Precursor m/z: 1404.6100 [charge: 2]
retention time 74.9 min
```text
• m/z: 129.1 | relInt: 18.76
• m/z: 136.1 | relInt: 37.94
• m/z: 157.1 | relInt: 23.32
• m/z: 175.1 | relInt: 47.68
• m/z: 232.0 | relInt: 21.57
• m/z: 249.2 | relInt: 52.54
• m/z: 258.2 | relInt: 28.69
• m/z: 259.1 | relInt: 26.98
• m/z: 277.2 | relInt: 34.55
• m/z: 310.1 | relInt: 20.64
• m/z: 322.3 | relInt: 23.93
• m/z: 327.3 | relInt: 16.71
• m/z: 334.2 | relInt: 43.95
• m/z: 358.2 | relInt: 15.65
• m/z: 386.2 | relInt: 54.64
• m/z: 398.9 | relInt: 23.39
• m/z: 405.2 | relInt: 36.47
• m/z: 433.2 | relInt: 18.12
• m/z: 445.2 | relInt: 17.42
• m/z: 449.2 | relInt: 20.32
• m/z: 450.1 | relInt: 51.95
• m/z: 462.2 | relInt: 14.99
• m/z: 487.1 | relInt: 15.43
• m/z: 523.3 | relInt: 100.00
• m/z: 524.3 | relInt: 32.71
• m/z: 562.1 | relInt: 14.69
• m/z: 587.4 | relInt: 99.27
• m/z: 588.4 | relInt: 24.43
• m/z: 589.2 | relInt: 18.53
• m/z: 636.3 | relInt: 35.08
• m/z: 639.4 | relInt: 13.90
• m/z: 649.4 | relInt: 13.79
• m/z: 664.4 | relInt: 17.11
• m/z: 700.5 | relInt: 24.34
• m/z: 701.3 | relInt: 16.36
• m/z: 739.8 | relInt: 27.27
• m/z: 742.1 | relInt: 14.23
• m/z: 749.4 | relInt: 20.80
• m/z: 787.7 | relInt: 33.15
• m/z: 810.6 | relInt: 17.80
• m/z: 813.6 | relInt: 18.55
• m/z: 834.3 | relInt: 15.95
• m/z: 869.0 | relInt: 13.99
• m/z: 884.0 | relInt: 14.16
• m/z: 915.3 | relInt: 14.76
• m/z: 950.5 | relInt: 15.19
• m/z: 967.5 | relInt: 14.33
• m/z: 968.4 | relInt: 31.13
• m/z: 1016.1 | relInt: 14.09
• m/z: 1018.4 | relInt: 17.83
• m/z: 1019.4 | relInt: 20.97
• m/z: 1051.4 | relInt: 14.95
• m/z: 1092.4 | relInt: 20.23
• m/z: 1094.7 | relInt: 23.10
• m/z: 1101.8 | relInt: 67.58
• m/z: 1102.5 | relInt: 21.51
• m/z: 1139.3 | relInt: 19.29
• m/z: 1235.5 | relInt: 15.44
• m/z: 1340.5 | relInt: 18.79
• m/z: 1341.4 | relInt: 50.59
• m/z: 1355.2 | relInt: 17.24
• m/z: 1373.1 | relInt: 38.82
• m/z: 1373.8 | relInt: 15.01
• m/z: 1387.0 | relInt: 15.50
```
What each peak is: 175.1 y1 +R; 322.3 y2 +M(+15.99); 450.1 y3 +Q; 587.4 y4 +H; 700.5 y5 +I; 1016.1 y16^2; 277.2 b2 +LY; 334.2 b3 +G; 157.1 y1-H2O; 249.2 a2; 433.2 b4 or y3-NH3; 136.1 Y immonium; 588.4 y4 isotope
Assignment: LYGVEESAYSNEDEM(+15.99)FDLIHQM(+15.99)R [0.99]
Modifications: oxidation on M15 and oxidation on M22
Formula: C120H178N30O44S2
Error: -0.0 ppm
Bond coverage: 8 of 22
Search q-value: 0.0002
From protein: Fructose-bisphosphate aldolase class 1 (MSMEG_3507, A0QY23)
Species: Mycolicibacterium smegmatis
Stretches of unproven order: L1-Y2, V4-S7, A8-L18

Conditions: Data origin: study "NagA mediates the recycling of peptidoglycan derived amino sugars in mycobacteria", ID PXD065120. Organism(s): Mycolicibacterium smegmatis. Sample conditions: material: whole cells; medium: Middlebrook 7H9; time: mid-exponential phase (OD600 0.8); genotype: nagA deletion mutant. Digestion: trypsin. The mass spectrometer was Orbitrap Fusion. Fragment masses are of low resolution, good to about 0.5 m/z.